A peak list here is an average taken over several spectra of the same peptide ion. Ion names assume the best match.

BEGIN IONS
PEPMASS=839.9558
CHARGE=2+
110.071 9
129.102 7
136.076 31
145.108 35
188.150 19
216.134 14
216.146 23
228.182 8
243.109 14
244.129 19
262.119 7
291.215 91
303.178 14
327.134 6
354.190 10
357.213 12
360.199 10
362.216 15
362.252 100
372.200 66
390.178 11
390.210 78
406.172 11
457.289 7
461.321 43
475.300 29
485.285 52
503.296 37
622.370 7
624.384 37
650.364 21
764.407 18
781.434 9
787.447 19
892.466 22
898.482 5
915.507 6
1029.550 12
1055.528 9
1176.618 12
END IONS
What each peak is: 291.215 y1+ +K(+144.10), 362.252 y2+ +A, 461.321 y3+ +V, 624.384 y4+ +Y, 787.447 y5+ +Y, 915.507 y6+ +Q, 1029.550 y7+ +N, 1176.618 y8+ +F, 216.146 b1+ +(+144.10)-A, 303.178 b2+ +S, 390.210 b3+ +S, 503.296 b4+ +I, 650.364 b5+ +F, 764.407 b6+ +N, 892.466 b7+ +Q, 1055.528 b8+ +Y, 898.482 y6-NH3+, 372.200 b3-H2O+, 485.285 b4-H2O+, 188.150 a1+, 362.216 a3+, 475.300 a4+, 622.370 a5+, 243.109 internal NQ, 262.119 internal FN, 327.134 internal YY, 390.178 internal FNQ, 406.172 internal NQY, 136.076 imm(Y), 145.108 whole tag
Proposed peptide: (+144.10)-ASSIFNQYYVAK(+144.10) (confidence 99%)
Formula: C73[13C]6H119N17[15N]2O21
Cleavages seen: 11 of 11

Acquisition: Species: Plasmodium falciparum. The fragmentation method was HCD.